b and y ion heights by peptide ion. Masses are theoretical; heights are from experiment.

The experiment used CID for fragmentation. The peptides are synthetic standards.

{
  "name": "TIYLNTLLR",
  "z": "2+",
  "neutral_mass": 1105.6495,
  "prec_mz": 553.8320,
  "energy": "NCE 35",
  "masses": [175.12, 215.14, 288.20, 378.20, 401.29, 446.77, 491.29, 502.33, 503.31, 605.33, 616.38, 729.46, 819.46, 892.53, 932.55],
  "heights": [2, 21, 6, 10, 2, 22, 5, 5, 2, 2, 18, 15, 1, 100, 2],
  "ann": ["y1", "b2", "y2", "b3", "y3", "y7^2+", "b4", "y4", "y8^2+", "b5", "y5", "y6", "b7", "y7", "b8"]
}

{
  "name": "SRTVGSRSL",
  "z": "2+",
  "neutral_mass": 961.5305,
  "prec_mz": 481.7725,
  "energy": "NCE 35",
  "masses": [219.13, 244.14, 309.68, 345.19, 372.71, 375.24, 416.23, 438.26, 444.26, 462.27, 501.28, 519.29, 588.31, 618.36, 719.40],
  "heights": [10, 30, 10, 10, 95, 10, 50, 15, 20, 10, 15, 55, 15, 20, 100],
  "ann": ["y2", "b2", "y6^2+", "b3", "b7^2+", "y3", "b8^2+", "y8^2+", "b4", "y4", "b5", "y5", "b6", "y6", "y7"]
}

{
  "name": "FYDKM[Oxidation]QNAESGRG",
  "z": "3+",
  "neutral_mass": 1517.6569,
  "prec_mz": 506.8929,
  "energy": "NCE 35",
  "masses": [289.16, 311.14, 345.66, 376.19, 409.69, 415.18, 426.17, 472.20, 483.21, 547.26, 554.26, 572.24, 576.27, 604.77, 615.76, 686.30, 690.32, 701.30, 829.35],
  "heights": [3, 12, 1, 25, 1, 3, 5, 9, 2, 10, 2, 9, 12, 100, 2, 18, 2, 1, 2],
  "ann": ["y3", "b2", "y7^2+", "y4", "y8^2+", "b6^2+", "b3", "b7^2+", "y9^2+", "y10^2+", "b4", "b9^2+", "y6", "y11^2+", "b10^2+", "y12^2+", "y7", "b5", "b6"]
}

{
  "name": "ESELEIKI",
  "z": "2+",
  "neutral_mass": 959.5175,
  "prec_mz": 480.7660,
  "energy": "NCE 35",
  "masses": [217.08, 260.20, 346.12, 372.73, 373.28, 415.22, 416.24, 459.21, 502.32, 588.25, 615.41, 701.34, 744.45, 829.43, 831.48],
  "heights": [2, 100, 2, 5, 68, 21, 2, 7, 63, 6, 15, 15, 6, 17, 2],
  "ann": ["b2", "y2", "b3", "y6^2+", "y3", "b7^2+", "y7^2+", "b4", "y4", "b5", "y5", "b6", "y6", "b7", "y7"]
}

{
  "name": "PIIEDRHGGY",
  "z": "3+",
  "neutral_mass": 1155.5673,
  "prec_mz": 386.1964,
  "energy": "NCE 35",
  "masses": [182.08, 211.14, 239.10, 295.15, 296.12, 324.23, 352.66, 362.70, 417.18, 431.23, 433.18, 453.27, 459.74, 473.72, 488.25, 530.26, 568.30, 589.28, 704.31, 724.40, 833.35],
  "heights": [14, 11, 3, 22, 6, 11, 39, 5, 14, 10, 3, 100, 7, 89, 40, 65, 10, 2, 5, 1, 6],
  "ann": ["y1", "b2", "y2", "y5^2+", "y3", "b3", "y6^2+", "b6^2+", "y7^2+", "b7^2+", "y4", "b4", "b8^2+", "y8^2+", "b9^2+", "y9^2+", "b5", "y5", "y6", "b6", "y7"]
}

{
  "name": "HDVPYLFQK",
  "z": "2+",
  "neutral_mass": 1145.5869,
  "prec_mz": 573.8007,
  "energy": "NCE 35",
  "masses": [253.09, 275.17, 352.16, 422.24, 436.72, 535.32, 612.28, 698.39, 725.36, 795.44, 872.43, 894.51, 1000.49, 1009.54],
  "heights": [38, 4, 25, 10, 2, 4, 6, 3, 24, 100, 16, 52, 13, 32],
  "ann": ["b2", "y2", "b3", "y3", "b7^2+", "y4", "b5", "y5", "b6", "y6", "b7", "y7", "b8", "y8"]
}

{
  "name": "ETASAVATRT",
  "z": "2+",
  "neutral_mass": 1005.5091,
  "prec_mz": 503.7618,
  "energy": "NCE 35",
  "masses": [231.10, 276.17, 302.13, 309.68, 353.20, 377.21, 389.17, 439.24, 444.23, 448.25, 460.20, 547.32, 559.27, 618.36, 630.31, 705.39, 731.36, 776.43, 887.46],
  "heights": [3, 14, 2, 6, 5, 19, 4, 59, 100, 84, 15, 33, 9, 14, 4, 8, 4, 7, 10],
  "ann": ["b2", "y2", "b3", "y6^2+", "y7^2+", "y3", "b4", "y9^2+", "b9^2+", "y4", "b5", "y5", "b6", "y6", "b7", "y7", "b8", "y8", "b9"]
}

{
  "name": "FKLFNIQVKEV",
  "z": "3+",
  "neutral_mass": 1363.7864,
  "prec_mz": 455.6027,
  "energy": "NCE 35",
  "masses": [237.65, 247.13, 276.17, 301.68, 325.69, 358.22, 375.22, 382.23, 389.25, 415.24, 446.26, 474.29, 488.78, 495.79, 536.32, 545.32, 559.84, 602.35, 609.37, 624.36, 650.37, 715.43, 763.45, 891.51, 990.58],
  "heights": [4, 3, 16, 22, 14, 42, 22, 81, 7, 10, 100, 80, 9, 11, 12, 23, 7, 85, 4, 81, 18, 7, 20, 3, 3],
  "ann": ["y4^2+", "y2", "b2", "y5^2+", "b5^2+", "y6^2+", "y3", "b6^2+", "b3", "y7^2+", "b7^2+", "y4", "y8^2+", "b8^2+", "b4", "y9^2+", "b9^2+", "y5", "y10^2+", "b10^2+", "b5", "y6", "b6", "b7", "b8"]
}

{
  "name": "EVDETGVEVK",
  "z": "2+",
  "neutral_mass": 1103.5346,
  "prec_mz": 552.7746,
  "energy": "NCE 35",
  "masses": [229.12, 246.18, 344.15, 375.22, 381.21, 438.72, 473.19, 474.29, 488.25, 531.31, 574.24, 631.26, 632.36, 730.33, 761.40, 859.37, 876.43, 958.44],
  "heights": [7, 20, 2, 71, 4, 17, 4, 15, 4, 96, 4, 5, 100, 6, 17, 5, 50, 6],
  "ann": ["b2", "y2", "b3", "y3", "y7^2+", "y8^2+", "b4", "y4", "y9^2+", "y5", "b5", "b6", "y6", "b7", "y7", "b8", "y8", "b9"]
}

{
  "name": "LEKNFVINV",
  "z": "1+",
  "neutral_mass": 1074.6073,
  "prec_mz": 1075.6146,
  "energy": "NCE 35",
  "masses": [345.21, 371.23, 444.28, 485.27, 591.35, 632.34, 705.39, 731.41, 833.49, 844.49, 958.54, 962.53],
  "heights": [1, 2, 3, 7, 2, 13, 2, 61, 23, 100, 34, 1],
  "ann": ["y3", "b3", "y4", "b4", "y5", "b5", "y6", "b6", "y7", "b7", "b8", "y8"]
}